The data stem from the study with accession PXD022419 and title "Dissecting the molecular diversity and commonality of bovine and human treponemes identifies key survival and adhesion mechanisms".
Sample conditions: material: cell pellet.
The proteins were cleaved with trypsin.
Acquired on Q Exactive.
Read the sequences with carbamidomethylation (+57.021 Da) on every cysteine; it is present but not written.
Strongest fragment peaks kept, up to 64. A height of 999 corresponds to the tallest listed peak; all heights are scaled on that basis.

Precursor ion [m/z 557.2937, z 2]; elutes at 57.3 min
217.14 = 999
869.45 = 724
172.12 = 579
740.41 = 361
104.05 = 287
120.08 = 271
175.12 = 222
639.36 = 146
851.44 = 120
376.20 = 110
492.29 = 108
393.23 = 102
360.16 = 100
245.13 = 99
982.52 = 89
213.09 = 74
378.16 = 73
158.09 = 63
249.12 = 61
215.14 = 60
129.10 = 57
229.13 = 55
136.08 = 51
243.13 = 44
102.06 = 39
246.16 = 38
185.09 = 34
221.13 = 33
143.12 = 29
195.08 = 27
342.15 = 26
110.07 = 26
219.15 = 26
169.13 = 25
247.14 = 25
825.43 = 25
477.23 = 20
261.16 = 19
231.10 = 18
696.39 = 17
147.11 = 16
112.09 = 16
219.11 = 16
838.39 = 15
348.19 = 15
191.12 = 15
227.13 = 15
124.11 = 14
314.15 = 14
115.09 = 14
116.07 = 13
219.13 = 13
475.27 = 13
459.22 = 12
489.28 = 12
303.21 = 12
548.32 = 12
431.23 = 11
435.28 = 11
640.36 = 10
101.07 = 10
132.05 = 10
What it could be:
  MIETFVFAR [99%]
Mods: none | Chemical formula: C52H80N12O13S | Calculated monoisotopic mass: 1112.5689 Da | Precursor error: +3.6 ppm | Share of listed intensity explained: 78% | From protein: Putative xanthine dehydrogenase accessory factor (FUT82_13425, A0A0B7GRS8) | Protein positions: 1-9 | Measured neutral mass: 1112.573 Da | Order taken from the database: M1-I2
Peak labels: 217.14 a2 | 869.45 y7 | 740.41 y6 | 104.05 imm M | 120.08 imm F | 175.12 y1 | 639.36 y5 | 851.44 y7-H2O | 376.20 y3-NH3 | 492.29 y4 | 393.23 y3 | 360.16 internal ETF-H2O | 245.13 b2 | 213.09 internal ET-H2O | 378.16 internal ETF | 158.09 y1-NH3 | 249.12 internal TF | 215.14 internal IE-CO | 229.13 y2-NH3 | 243.13 internal IE | 102.06 imm E | 246.16 y2 | 221.13 internal TF-CO | 219.15 internal FV-CO | 247.14 internal FV | 231.10 internal ET | 112.09 imm R-NH3 | 219.11 internal FA | 348.19 internal TFV | 191.12 internal FA-CO | 475.27 y4-NH3